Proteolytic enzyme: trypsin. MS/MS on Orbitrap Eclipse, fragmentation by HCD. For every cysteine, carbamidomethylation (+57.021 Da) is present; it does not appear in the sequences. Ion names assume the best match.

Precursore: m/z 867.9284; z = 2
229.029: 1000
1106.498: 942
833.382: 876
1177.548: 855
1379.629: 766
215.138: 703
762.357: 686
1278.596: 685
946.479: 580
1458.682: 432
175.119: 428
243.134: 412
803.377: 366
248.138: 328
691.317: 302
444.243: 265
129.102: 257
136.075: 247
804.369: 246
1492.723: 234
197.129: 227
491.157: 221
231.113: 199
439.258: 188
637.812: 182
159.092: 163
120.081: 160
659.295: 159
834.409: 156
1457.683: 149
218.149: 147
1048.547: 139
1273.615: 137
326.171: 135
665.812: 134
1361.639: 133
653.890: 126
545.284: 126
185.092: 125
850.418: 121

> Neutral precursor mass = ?
1733.842 Da, the result of (m/z minus 1.00728) times 2.

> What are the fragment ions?
175.12  y1
691.32  y5
762.36  y6
833.38  y7
946.48  y8
1106.50  y9
1177.55  y10
1278.60  y11
1379.63  y12
1492.72  y13
243.13  b2
1361.64  y12-H2O
439.26  b4-H2O
215.14  a2

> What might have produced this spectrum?
EILTTACLAAQCIDR
Confidence in the match: high

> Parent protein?
Myotubularin-related protein 9 (MTMR9, Q96QG7), residues 310 to 324.

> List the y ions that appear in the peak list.
y1, y5, y6, y7, y8, y9, y10, y11, y12 and y13.

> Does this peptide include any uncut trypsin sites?
No site was missed.

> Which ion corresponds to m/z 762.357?
For m/z 762.357, the assignment is y6: the last 6 residues (AQCIDR), charge 1+.